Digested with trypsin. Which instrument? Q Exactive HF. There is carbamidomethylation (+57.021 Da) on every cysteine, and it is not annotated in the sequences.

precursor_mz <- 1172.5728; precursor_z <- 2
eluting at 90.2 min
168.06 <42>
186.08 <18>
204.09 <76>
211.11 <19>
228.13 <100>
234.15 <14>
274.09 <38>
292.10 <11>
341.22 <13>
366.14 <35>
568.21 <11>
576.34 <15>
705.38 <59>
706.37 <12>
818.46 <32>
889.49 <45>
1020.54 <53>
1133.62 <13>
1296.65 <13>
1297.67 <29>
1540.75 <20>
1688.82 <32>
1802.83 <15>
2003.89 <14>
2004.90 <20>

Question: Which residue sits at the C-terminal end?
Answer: Serine, written S.

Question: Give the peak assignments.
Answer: 228.13 is b2, 705.38 is y6, 1020.54 is y9, 889.49 is y8, 818.46 is y7, 1540.75 is y13, 2004.90 is y17 isotope, 211.11 is b2-NH3, 1802.83 is y15, 576.34 is y5, 234.15 is y2, 2003.89 is y17, 1133.62 is y10, 341.22 is b3

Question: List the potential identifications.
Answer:
  VQLSNDFDEYIMAIEQTIKS	99%

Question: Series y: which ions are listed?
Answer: y2, y5, y6, y7, y8, y9, y10, y13, y15 and y17.